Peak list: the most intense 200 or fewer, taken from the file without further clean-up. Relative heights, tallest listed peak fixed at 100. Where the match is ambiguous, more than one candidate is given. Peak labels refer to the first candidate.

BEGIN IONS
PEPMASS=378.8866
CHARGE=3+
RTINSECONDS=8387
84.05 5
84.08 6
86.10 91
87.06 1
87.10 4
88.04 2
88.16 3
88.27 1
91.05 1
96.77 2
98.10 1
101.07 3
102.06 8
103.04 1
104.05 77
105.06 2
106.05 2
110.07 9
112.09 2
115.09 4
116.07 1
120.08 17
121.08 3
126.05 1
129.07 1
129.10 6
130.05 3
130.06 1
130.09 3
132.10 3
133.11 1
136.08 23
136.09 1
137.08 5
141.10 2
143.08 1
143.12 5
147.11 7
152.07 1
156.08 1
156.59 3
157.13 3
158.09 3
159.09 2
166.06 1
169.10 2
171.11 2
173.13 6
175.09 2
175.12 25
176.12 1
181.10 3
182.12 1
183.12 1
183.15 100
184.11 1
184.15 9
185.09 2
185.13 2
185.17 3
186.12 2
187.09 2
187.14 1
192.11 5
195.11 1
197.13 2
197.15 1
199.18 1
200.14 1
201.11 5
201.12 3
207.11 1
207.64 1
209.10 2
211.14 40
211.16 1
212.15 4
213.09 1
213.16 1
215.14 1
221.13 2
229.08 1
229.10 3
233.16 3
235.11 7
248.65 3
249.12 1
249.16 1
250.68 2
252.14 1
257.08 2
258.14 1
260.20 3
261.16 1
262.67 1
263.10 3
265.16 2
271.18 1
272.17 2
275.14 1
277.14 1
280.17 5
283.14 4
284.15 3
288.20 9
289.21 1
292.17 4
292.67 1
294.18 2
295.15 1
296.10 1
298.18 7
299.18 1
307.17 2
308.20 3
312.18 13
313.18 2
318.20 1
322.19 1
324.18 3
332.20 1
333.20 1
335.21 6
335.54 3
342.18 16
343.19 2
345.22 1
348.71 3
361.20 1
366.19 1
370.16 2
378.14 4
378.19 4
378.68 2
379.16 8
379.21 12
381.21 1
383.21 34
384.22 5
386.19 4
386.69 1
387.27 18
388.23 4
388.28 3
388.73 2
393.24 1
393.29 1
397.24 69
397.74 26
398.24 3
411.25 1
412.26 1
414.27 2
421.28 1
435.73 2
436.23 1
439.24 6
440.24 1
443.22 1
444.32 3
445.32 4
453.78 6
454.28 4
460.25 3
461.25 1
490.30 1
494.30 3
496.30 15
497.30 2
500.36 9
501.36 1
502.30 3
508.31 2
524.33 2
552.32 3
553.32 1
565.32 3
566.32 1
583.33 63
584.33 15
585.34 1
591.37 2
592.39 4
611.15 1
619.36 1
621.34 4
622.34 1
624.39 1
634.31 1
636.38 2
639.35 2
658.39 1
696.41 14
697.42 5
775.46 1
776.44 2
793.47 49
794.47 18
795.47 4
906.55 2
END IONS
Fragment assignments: y1 +R (175.12), y2 +H (312.18), y2++ (156.59), y3 +A (383.21), y3++ (192.11), y4 +L (496.30), y4++ (248.65), y5 +S (583.33), y5++ (292.17), y6 +I (696.41), y6++ (348.71), y7 +P (793.47), y7++ (397.24), y7+++ (265.16), y8 +L (906.55), y8++ (453.78), y9++ +P (502.30), y9+++ (335.21), b2 +MP (229.10), b3 +L (342.18), b4 +P (439.24), b5 +I (552.32), b6 +S (639.35), y1-NH3 (158.09), y2-NH3 (295.15), y3-NH3 (366.19), y5-H2O (565.32), y7-H2O (775.46), y7-NH3 (776.44), y7-H2O++ (388.23), b3-H2O (324.18), b6-H2O (621.34), a2 (201.11), a5 (524.33), internal LA-CO (157.13), internal IS-CO (173.13), internal PL-CO (183.15), internal LA (185.13), internal IS (201.12), internal AH (209.10), internal PL (211.14), internal PIS-H2O (280.17), internal PIS (298.18), internal PLP (308.20), internal LAH (322.19), internal PLPI (421.28), internal PLPIS (508.31), internal PISLAH (619.36), immonium L/I (86.10), immonium M (104.05), immonium H (110.07), immonium R-NH3 (112.09), immonium L/I isotope (87.10), immonium M isotope (105.06), y1 isotope (176.12), internal PL-CO isotope (184.15), internal PL isotope (212.15), y5++ isotope (292.67), internal PIS isotope (299.18), y2 isotope (313.18), y9+++ isotope (335.54), b3 isotope (343.19), y3 isotope (384.22), y7-H2O++ isotope (388.73), y7++ isotope (397.74), y7++ 2nd isotope (398.24), b4 isotope (440.24), y8++ isotope (454.28), y4 isotope (497.30), y5 isotope (584.33), y5 2nd isotope (585.34), y6 isotope (697.42), y7 isotope (794.47), y7 2nd isotope (795.47)
Best hit: MPLPISLAHR [99%]
Elemental formula: C51H87N15O12S
Bonds covered: 9 of 9

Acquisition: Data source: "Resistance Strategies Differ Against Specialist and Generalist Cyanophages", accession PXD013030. Sample conditions: organism: Synechococcus; treatment: cyanophage infection. Proteolysis was carried out with trypsin. Fragment spectra were generated by HCD and measured on Q Exactive.